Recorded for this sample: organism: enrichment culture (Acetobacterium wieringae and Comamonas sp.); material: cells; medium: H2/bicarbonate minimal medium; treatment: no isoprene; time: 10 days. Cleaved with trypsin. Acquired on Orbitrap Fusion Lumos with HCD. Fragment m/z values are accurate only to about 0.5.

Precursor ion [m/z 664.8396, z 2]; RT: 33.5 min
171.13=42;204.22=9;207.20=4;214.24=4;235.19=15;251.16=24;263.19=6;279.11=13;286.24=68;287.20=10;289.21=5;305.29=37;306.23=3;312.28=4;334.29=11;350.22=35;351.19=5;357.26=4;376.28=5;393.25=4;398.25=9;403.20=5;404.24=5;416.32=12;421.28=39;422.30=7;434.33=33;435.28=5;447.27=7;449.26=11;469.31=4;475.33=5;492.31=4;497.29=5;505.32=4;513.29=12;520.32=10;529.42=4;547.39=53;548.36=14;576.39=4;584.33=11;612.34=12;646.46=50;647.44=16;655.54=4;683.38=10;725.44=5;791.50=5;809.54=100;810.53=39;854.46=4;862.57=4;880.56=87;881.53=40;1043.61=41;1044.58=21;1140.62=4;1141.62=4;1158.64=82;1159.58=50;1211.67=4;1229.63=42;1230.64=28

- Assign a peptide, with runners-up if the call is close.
  #1 VADYAYVLETGK (99%)

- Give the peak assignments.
  204.22 = y2; 305.29 = y3; 434.33 = y4; 547.39 = y5; 646.46 = y6; 809.54 = y7; 880.56 = y8; 1043.61 = y9; 1158.64 = y10; 1229.63 = y11; 171.13 = b2; 286.24 = b3; 449.26 = b4; 520.32 = b5; 683.38 = b6; 416.32 = y4-H2O; 529.42 = y5-H2O; 791.50 = y7-H2O; 862.57 = y8-H2O; 1140.62 = y10-H2O; 1211.67 = y11-H2O; 421.28 = a4; 492.31 = a5; 435.28 = y4 M+1; 548.36 = y5 M+1; 647.44 = y6 M+1; 810.53 = y7 M+1; 881.53 = y8 M+1; 1044.58 = y9 M+1; 1159.58 = y10 M+1; 1230.64 = y11 M+1

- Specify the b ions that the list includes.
  b2, b3, b4, b5 and b6.